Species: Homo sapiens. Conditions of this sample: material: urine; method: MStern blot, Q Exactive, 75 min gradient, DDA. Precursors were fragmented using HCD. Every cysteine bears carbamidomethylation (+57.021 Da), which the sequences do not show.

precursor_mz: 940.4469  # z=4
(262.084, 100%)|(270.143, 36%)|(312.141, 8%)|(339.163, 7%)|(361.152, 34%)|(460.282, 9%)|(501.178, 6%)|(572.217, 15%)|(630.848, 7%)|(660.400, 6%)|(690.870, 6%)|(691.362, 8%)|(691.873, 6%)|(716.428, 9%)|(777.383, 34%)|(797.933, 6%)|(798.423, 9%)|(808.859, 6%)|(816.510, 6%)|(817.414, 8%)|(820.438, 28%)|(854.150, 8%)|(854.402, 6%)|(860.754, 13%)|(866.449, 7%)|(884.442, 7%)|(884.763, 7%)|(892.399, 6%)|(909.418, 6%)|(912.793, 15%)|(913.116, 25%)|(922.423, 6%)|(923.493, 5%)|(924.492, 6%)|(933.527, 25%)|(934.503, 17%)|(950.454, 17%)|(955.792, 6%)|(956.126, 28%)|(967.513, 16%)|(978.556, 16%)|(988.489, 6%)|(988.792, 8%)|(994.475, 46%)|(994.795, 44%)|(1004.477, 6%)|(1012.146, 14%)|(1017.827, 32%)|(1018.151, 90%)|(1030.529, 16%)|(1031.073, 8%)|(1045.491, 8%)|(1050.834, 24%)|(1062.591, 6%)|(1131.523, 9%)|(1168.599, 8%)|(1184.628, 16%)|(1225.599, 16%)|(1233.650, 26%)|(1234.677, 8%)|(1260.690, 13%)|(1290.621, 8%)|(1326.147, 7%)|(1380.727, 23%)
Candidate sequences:
- FAKTCVADESAEN(deam)CDKSLHTLFGDKLCTVATLR (confidence 85%)
- none of these (confidence 15%)
Modifications: deamidation on N13; Theoretical neutral mass: 3757.7750 Da; Mass error: -4.4 ppm; Share of listed intensity explained: 37%; Bond coverage: 13 of 32; Organism: Homo sapiens; Stretches of unproven order: F1-V6, S10-E12, N13-L18, T20-L21, G23-K25, T28-V29, A30-R33
Fragment assignments: 460.282 -> y4, 660.400 -> y6, 820.438 -> y7, 933.527 -> y8, 1233.650 -> y11, 1380.727 -> y12, 690.870 -> y12 2+, 797.933 -> y14 2+, 866.449 -> y15 2+, 1225.599 -> y21 2+, 817.414 -> y21 3+, 913.116 -> y24 3+, 956.126 -> y25 3+, 994.475 -> y26 3+, 1018.151 -> y27 3+, 361.152 -> int. TCV